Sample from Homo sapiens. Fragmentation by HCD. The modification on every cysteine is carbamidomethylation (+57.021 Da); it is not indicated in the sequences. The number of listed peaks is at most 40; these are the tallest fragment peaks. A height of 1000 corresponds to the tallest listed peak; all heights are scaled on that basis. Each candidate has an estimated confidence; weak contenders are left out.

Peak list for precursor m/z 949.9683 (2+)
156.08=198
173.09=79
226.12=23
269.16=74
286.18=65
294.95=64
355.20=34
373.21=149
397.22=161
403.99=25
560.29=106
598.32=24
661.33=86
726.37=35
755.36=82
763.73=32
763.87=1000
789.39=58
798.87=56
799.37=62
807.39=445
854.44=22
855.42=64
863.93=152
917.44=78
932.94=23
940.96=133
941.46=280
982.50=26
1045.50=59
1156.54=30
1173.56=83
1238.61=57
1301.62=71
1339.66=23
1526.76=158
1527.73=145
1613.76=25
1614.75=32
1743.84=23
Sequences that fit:
#1 TALSPQQQQQQTYGAIH - firm, 99%
Modified residues: none | Elemental formula: C81H127N25O28 | Share of listed intensity explained: 93% | Protein's organism: Homo sapiens | Measured neutral mass: 1897.922 Da
Peak annotations: 156.08 is y(1) | 173.09 is b(2) | 226.12 is internal PQ | 269.16 is y(2) | 286.18 is b(3) | 355.20 is b(4)-H2O | 373.21 is b(4) | 397.22 is y(4) | 560.29 is y(5) | 598.32 is b(6) | 661.33 is y(6) | 726.37 is b(7) | 755.36 is y(13)-NH3++ | 763.87 is y(13)++ | 789.39 is y(7) | 798.87 is y(14)-NH3++ | 799.37 is y(14)-NH3++ isotope | 807.39 is y(14)++ | 854.44 is b(8) | 855.42 is y(15)-NH3++ | 863.93 is y(15)++ | 917.44 is y(8) | 940.96 is precursor-H2O++ | 941.46 is precursor-NH3++ | 982.50 is b(9) | 1045.50 is y(9) | 1156.54 is y(10)-NH3 | 1173.56 is y(10) | 1238.61 is b(11) | 1301.62 is y(11) | 1339.66 is b(12) | 1526.76 is y(13) | 1613.76 is y(14) | 1614.75 is y(14) isotope